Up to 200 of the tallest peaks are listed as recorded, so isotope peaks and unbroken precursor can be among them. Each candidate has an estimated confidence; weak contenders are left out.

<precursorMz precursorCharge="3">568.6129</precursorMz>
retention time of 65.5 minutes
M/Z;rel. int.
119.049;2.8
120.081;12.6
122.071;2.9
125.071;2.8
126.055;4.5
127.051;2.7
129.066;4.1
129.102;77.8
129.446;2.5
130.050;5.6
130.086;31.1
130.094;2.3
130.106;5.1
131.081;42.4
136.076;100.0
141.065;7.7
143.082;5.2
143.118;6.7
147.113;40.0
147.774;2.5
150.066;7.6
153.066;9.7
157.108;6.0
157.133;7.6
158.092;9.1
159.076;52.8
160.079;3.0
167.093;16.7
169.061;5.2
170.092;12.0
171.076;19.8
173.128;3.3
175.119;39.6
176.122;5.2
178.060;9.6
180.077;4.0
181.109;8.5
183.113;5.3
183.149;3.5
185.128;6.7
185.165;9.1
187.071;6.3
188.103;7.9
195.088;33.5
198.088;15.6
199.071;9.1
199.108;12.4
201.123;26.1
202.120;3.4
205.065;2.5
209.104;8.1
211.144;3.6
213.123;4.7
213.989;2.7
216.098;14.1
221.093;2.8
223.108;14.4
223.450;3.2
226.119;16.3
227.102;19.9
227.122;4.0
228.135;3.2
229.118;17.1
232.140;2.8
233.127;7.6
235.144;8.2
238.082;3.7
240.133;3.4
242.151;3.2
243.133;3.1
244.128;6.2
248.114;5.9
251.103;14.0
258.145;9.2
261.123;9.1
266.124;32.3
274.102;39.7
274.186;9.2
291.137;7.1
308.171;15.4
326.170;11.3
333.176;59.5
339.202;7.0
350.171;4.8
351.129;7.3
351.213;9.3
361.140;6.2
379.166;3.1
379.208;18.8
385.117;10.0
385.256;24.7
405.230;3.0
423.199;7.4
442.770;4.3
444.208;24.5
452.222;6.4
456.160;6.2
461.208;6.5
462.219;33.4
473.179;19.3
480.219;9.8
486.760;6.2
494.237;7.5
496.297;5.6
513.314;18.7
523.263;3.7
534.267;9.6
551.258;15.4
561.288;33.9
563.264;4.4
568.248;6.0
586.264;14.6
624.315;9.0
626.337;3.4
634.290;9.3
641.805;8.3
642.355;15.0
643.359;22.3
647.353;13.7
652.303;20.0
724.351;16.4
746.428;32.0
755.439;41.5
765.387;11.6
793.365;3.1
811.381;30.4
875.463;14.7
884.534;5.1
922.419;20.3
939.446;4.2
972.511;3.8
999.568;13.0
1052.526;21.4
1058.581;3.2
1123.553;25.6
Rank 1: TGDIGHAIQSYVEGEK
Confidence: 0.99
Monoisotopic mass: 1702.8162 Da
Mass error: +0.4 ppm
Explained intensity: 46%
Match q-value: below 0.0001
Taxon: Priestia megaterium
Neutral mass: 1702.817 Da
Stretches of unproven order: T1-G2, I4-G5, G14-E15
What each peak is: Imm-Y (136.076), y1-H2O (129.102), y3 (333.176), b2 (159.076), a2 (131.081), y1 (147.113), b3 (274.102), y5 (561.288), y4 (462.219), internal-GHA (266.124), y1-NH3 (130.086), y7 (811.381), y10 (1123.553), b5 (444.208), y9 (1052.526), y8-NH3 (922.419), b7 (652.303), internal-IGHA (379.208), y3 2+ (167.093), y6 (724.351), internal-IGH (308.171), b8 (765.387), b7-H2O (634.290), y2-H2O (258.145), b2-H2O (141.065), internal-DIGH (423.199), b6 2+ (291.137), internal-SYV (350.171), y8 (939.446), y7-H2O (793.365), b2 isotope (160.079)
Probably co-isolated: QSCTALVDKLEQPIR/3 at m/z 567.64, with y1 (175.119), b2 (216.098), y3 (385.256), y4 (513.314), y5 (642.355), y6 (755.439)

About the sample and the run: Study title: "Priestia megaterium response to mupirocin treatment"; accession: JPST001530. The sample comes from Priestia megaterium NBRC 15308 = ATCC 14581. Conditions of this sample: strain: NBRC 15308 (ATCC 14581). The protease here was trypsin. Analysis was carried out on Q Exactive.